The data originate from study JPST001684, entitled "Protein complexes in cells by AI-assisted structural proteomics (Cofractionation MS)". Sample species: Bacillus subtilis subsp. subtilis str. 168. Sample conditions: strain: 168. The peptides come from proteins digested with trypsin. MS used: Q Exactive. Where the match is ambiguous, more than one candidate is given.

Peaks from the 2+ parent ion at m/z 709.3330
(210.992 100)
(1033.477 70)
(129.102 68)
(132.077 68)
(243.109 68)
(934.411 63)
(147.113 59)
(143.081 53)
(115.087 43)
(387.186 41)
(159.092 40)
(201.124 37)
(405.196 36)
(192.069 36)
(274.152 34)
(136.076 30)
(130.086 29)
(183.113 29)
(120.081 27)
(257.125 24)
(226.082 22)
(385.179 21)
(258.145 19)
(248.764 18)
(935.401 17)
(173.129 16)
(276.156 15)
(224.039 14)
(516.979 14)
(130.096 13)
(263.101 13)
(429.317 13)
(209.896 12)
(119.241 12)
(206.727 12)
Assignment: AANQVDDWIEEK
How sure: high
Also possible: none found
Mods: none
Formula: C61H92N16O23
Calculated mass: 1416.6521 Da
Intensity explained: 55%
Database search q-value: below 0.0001
Source protein: Protein-arginine kinase (mcsB, P37570)
Location: 141-152
Order taken from the database: D6-I9
Peaks accounted for: 147.113 -> y1, 276.156 -> y2, 405.196 -> y3, 934.411 -> y7, 1033.477 -> y8, 143.081 -> b2, 257.125 -> b3, 385.179 -> b4, 129.102 -> y1-H2O, 130.086 -> y1-NH3, 258.145 -> y2-H2O, 387.186 -> y3-H2O, 115.087 -> a2, 243.109 -> int(NQ), 159.092 -> imm(W)